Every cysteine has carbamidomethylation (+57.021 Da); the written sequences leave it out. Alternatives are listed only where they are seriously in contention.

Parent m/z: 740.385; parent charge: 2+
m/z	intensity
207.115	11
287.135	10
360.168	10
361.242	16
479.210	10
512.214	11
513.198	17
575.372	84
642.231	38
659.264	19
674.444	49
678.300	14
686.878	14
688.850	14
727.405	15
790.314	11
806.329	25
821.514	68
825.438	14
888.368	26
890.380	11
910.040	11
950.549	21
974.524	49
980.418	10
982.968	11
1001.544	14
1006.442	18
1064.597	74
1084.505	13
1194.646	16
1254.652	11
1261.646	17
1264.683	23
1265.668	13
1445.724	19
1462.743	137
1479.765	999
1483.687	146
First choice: TNAENEFVTIK(+86.04)K (fairly confident)
Explained intensity: 72% | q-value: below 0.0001 | Precursor neutral mass: 1478.755 Da | Order not fixed by the main ion series: T1-N2, K11-K12
What each peak is: 1479.765 is prec, 575.372 is y4, 1064.597 is y8, 821.514 is y6, 674.444 is y5, 642.231 is b6-NH3, 888.368 is b8-NH3, 806.329 is b7, 1264.683 is y10, 950.549 is y7, 659.264 is b6, 1006.442 is b9, 513.198 is b5-NH3, 361.242 is y2, 512.214 is b5-H2O, 287.135 is b3

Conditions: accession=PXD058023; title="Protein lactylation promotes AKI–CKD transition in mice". Source species: Mus musculus. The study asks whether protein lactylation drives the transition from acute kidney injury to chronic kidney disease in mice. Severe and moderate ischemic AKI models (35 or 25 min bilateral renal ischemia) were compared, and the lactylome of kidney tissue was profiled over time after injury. The sample was digested using trypsin. Spectrometer: timsTOF Pro. Fragments with a clear isotope pattern were recalculated as singly charged ions.